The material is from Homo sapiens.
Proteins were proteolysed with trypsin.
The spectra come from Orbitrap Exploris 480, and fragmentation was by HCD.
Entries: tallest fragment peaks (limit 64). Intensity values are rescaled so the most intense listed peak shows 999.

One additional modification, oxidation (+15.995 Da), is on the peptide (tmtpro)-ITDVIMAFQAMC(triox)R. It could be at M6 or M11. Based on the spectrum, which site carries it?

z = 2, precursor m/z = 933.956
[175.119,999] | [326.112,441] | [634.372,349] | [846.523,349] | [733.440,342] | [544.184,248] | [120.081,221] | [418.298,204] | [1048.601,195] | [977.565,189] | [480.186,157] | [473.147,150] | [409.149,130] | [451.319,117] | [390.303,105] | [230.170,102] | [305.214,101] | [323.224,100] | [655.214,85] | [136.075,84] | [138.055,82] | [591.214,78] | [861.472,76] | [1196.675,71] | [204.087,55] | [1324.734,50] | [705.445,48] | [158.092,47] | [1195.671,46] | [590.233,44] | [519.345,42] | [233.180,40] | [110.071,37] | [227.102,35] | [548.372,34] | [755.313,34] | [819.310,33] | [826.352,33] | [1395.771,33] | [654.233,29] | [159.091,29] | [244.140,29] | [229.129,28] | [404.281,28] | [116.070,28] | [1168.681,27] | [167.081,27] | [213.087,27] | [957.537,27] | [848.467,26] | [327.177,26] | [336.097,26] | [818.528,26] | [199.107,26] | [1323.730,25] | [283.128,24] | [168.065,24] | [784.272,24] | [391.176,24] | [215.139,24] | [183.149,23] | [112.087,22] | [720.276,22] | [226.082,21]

For y4 at 544.184, b6 at 977.565 and b7 at 1048.601, M11 gives a match and placement on M6 gives none. It is on M11, making the peptide (tmtpro)-ITDVIMAFQAM(ox)C(triox)R.

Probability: 90%
Explained peaks: 112.087 -> immonium R-17; 120.081 -> immonium F; 158.092 -> y1-17; 175.119 -> y1; 305.214 -> intact tag; 326.112 -> y2; 390.303 -> a1; 409.149 -> y3-64; 418.298 -> b1; 473.147 -> y3; 480.186 -> y4-64; 519.345 -> b2; 544.184 -> y4; 634.372 -> b3; 655.214 -> y5-17; 705.445 -> a4; 733.440 -> b4; 755.313 -> y6-64; 818.528 -> a5; 819.310 -> y6; 826.352 -> y7-64; 846.523 -> b5; 977.565 -> b6; 1048.601 -> b7; 1195.671 -> b8; 1323.730 -> b9